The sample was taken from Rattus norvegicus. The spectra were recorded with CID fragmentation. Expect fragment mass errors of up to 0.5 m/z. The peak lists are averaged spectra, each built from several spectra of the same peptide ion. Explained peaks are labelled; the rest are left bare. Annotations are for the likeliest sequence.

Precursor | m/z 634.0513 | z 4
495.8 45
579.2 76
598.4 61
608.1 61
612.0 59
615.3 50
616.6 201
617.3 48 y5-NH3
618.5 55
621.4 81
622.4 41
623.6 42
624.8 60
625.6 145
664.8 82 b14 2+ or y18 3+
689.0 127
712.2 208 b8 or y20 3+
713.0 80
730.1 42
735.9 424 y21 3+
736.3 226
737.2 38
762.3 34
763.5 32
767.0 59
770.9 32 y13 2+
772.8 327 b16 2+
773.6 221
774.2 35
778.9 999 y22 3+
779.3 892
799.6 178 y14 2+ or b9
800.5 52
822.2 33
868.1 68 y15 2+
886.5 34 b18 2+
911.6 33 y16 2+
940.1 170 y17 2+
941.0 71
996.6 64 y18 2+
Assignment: AKEAAALGSHGSC[Carbamidomethyl]SSEVEKETQEK
Certainty: 90%
Chemical formula: C102H169N31O42S
Theoretical neutral mass: 2532.1762 Da
Intensity explained: 48%
Order not shown by the fragments: A1-K2, H10-G11, S12-E16, V17-E18, K19-K24